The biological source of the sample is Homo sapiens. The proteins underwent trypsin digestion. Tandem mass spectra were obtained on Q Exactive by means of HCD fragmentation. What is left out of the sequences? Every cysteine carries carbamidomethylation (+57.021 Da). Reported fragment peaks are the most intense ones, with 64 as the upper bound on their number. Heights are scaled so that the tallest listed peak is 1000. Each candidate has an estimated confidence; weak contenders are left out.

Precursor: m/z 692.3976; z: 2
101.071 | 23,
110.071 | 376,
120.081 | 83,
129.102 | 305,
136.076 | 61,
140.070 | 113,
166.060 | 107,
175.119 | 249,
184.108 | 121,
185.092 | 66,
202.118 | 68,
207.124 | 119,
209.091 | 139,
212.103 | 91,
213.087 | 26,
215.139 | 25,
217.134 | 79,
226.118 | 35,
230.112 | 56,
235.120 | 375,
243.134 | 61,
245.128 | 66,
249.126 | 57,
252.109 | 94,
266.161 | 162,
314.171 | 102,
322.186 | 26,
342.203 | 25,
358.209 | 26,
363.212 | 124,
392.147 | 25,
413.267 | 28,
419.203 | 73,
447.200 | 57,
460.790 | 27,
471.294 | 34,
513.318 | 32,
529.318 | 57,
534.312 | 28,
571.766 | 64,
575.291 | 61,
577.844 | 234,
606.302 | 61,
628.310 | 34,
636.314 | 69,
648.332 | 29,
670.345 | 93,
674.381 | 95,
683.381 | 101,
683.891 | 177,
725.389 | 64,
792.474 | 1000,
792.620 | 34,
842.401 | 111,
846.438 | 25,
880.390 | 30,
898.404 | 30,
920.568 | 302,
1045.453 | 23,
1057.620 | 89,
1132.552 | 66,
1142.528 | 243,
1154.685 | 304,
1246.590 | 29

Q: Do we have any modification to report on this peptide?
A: None to report.

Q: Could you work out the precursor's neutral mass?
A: Computed: 1382.781 Da. Method: (m/z − 1.00728) × 2.

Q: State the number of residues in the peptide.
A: Residue count: 11.

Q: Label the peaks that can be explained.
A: 175.119 y1; 322.186 y2; 792.474 y6; 920.568 y7; 460.790 y7++; 1057.620 y8; 529.318 y8++; 1154.685 y9; 577.844 y9++; 230.112 b2; 212.103 b2-H2O; 213.087 b2-NH3; 447.200 b4-NH3; 575.291 b5-NH3; 101.071 a1; 202.118 a2; 683.891 precursor-NH3++; 207.124 PH-CO internal; 217.134 PF-CO internal; 235.120 PH internal; 245.128 PF internal; 266.161 HK internal; 358.209 PFL internal; 363.212 PHK internal; 471.294 PFLL internal; 110.071 imm. H; 120.081 imm. F

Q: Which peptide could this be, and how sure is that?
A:
- QTPHKPFLLFR	firm, 99%